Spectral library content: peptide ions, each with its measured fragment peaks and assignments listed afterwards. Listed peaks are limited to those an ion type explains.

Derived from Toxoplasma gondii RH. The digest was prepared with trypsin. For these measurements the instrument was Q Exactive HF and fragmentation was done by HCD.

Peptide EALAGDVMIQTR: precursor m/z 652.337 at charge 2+
```text
101.071;40 [imm(Q)]
102.055;18 [a1]
104.054;28 [imm(M)]
157.134;32 [int(AL-CO)]
173.092;40 [a2]
175.120;57 [y1]
183.077;27 [b2-H2O]
185.129;22 [int(AL)]
201.087;98 [b2]
244.093;21 [int(AGD)]
296.161;33 [b3-H2O]
314.170;21 [b3]
404.226;19 [y3]
517.311;23 [y4]
648.353;49 [y5]
747.420;50 [y6]
862.450;25 [y7]
919.470;100 [y8]
990.506;73 [y9]
```
Est. probability: 99%

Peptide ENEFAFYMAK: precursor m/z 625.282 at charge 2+
```text
102.056;62 [a1]
120.081;100 [imm(F)]
129.102;49 [y1-H2O]
130.087;23 [y1-NH3]
136.076;57 [imm(Y)]
147.113;38 [y1]
218.150;41 [y2]
219.114;23 [int(FA)]
226.083;45 [b2-H2O]
244.093;24 [b2]
283.144;15 [int(FY-CO)]
311.140;19 [int(FY)]
349.190;43 [y3]
355.126;42 [b3-H2O]
382.178;31 [int(AFY)]
442.181;14 [int(FYM)]
512.255;32 [y4]
659.324;23 [y5]
730.354;37 [y6]
877.429;13 [y7]
```
Est. probability: 99%